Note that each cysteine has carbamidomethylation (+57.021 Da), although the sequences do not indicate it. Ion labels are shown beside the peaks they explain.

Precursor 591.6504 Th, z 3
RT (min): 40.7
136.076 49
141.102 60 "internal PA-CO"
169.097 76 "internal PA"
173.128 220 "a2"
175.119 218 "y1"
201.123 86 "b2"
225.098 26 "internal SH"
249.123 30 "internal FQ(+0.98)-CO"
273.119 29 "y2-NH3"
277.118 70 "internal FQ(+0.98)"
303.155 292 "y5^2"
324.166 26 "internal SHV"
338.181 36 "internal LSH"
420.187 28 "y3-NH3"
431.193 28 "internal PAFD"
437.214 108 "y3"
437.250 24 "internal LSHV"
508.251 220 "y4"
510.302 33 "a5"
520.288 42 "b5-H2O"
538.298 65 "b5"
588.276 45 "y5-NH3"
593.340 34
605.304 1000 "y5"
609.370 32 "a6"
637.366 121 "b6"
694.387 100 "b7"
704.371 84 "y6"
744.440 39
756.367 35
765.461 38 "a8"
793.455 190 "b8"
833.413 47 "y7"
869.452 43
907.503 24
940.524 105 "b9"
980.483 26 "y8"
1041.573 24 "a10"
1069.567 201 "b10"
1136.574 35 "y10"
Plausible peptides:
1) SLLSHVGVFQ(+0.98)VPAFDR (99%)
Chemical formula: C82H125N21O23
Precursor mass error: +2.1 ppm
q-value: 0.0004
Source protein: Phosphate butyryltransferase (ptb2, B5YA15)
Protein positions: 120-135
Species: Coprothermobacter proteolyticus
Neutral mass: 1771.929 Da

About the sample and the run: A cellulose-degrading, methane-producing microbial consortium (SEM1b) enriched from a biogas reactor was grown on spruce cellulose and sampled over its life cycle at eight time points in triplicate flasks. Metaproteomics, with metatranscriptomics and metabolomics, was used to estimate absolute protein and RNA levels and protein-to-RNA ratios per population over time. Experimental condition: organism: SEM1b microbial consortium (Ruminiclostridium thermocellum, Coprothermobacter proteolyticus, Methanothermobacter thermautotrophicus and others); material: cells from culture; medium: spruce cellulose medium; time: 13 h. Peptides were produced with trypsin as the protease. The fragmentation method was HCD, and the measurements were made on Q Exactive.